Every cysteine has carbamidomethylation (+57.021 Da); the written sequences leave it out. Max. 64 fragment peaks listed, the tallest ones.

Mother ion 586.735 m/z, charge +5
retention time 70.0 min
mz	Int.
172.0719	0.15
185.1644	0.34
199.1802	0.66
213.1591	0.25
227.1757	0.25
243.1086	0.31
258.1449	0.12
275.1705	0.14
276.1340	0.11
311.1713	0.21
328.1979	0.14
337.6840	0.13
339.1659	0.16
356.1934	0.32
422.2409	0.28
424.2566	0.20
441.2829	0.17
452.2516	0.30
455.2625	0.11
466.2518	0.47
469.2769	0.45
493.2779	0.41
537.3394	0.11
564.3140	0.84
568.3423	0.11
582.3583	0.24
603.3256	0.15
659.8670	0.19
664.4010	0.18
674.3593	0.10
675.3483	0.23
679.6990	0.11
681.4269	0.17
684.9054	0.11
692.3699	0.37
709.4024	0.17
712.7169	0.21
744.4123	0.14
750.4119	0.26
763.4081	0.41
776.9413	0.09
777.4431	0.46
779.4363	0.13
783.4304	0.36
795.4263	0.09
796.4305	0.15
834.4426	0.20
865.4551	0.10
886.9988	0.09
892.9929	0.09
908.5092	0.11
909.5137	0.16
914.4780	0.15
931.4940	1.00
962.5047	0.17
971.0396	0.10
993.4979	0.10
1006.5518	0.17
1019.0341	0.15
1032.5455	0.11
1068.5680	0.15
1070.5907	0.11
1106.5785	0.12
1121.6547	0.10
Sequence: LLGNAIVIVLGHHLGKDFTPAAQAAFQK
Est. probability: 0.99
Lower-ranked matches: none close
Molecular formula: C136H217N37O35
Matched intensity: 71%
Cleavages seen: 17 of 27
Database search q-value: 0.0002
Fragment matches: int GN (172.0719), int IV-CO (185.1644), a2 (199.1802), int IV (213.1591), b2 (227.1757), int GNA (243.1086), y2-NH3 (258.1449), y2 (275.1705), int FQ (276.1340), int LGNA (356.1934), y3 (422.2409), a5 (441.2829), b5-NH3 (452.2516), y9²⁺ (466.2518), b5 (469.2769), y4 (493.2779), y5 (564.3140), b6 (582.3583), b7-NH3 (664.4010), y6-NH3 (675.3483), y19³⁺ (679.6990), b7 (681.4269), y6 (692.3699), y20³⁺ (712.7169), y21³⁺ (750.4119), y7 (763.4081), y22³⁺ (783.4304), y8 (834.4426), y16²⁺ (865.4551), y9-NH3 (914.4780), y9 (931.4940), y18²⁺ (962.5047), y19²⁺ (1019.0341), y10 (1032.5455), y20²⁺ (1068.5680)

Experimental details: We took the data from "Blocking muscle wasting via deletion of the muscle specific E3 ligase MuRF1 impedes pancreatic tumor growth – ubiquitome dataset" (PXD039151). Sample source (organism): Mus musculus. Digested with trypsin. Fragment spectra were generated by HCD and measured on Orbitrap Fusion Lumos.